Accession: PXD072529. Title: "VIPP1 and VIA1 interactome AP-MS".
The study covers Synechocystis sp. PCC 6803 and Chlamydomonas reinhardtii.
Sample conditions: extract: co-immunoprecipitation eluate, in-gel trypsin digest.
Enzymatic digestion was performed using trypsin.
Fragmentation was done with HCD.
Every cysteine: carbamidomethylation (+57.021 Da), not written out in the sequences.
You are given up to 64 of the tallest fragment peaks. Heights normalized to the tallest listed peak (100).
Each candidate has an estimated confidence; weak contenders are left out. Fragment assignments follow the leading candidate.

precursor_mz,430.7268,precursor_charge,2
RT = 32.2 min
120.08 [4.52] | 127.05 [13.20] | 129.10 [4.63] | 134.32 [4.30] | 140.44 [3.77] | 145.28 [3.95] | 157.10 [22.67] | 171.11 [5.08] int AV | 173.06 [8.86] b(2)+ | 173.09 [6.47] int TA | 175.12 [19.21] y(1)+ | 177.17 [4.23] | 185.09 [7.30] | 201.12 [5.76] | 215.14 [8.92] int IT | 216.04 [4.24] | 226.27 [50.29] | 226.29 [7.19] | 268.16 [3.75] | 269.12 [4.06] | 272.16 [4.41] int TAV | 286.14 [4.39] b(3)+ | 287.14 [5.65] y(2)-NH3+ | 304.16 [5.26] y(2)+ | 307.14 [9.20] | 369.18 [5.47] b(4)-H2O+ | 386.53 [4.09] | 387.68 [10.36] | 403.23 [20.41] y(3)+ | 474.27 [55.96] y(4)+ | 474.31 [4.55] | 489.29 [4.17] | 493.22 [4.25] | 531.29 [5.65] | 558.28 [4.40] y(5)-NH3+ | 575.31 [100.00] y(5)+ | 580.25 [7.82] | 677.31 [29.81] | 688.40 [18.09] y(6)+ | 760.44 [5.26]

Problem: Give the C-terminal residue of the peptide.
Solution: Arginine, R.

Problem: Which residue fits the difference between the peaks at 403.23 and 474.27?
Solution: The gap equals 71.04 and corresponds to alanine (A), which has a residue mass of 71.04.

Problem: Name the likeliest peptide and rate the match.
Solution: GDITAVER
Reliability: 0.99

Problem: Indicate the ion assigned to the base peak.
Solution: m/z 575.31 is labelled y(5)+, which refers to the last 5 residues (TAVER), charge 1+.